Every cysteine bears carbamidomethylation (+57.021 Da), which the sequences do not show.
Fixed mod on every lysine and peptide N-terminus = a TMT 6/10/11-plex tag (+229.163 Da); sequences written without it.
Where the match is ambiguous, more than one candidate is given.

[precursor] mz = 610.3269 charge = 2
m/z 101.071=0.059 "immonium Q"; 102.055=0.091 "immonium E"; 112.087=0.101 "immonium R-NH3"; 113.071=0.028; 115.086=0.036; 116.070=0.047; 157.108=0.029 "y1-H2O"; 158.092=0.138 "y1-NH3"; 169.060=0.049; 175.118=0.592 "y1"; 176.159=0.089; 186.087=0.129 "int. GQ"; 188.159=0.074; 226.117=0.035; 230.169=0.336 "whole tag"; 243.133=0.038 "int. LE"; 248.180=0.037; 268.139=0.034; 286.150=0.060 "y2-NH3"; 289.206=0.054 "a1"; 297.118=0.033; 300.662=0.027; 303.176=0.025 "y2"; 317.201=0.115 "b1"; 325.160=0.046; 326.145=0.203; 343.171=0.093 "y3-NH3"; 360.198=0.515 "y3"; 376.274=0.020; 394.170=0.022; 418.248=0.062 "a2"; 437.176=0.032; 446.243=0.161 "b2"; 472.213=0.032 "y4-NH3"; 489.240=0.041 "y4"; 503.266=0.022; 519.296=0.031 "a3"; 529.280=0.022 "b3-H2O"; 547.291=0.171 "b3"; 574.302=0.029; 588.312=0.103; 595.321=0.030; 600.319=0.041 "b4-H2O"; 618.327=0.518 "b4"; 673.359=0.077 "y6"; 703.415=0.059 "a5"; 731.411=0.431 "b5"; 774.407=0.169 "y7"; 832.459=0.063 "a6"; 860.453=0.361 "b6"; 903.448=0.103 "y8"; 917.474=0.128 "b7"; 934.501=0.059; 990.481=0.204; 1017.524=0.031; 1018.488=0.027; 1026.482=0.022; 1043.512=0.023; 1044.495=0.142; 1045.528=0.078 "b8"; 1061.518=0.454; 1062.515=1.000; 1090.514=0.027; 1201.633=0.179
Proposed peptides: {"SETALEGQR": "secure, 99%"}
Elemental formula: C47[13C]4H87N14[15N]O19
Monoisotopic mass: 1218.6407 Da
Bonds covered: 8 of 8
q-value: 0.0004
Organism: Nematostella vectensis
Observed mass: 1218.639 Da
Residues whose order the peaks leave open: none

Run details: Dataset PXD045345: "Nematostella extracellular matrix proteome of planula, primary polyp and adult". The sample is from Nematostella vectensis. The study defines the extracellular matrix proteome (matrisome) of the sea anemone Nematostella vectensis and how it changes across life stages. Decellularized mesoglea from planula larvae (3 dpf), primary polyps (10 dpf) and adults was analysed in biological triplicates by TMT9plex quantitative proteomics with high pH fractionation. Sample details: material: decellularized mesoglea (extracellular matrix). The digestion used trypsin. Spectra were acquired on Q Exactive.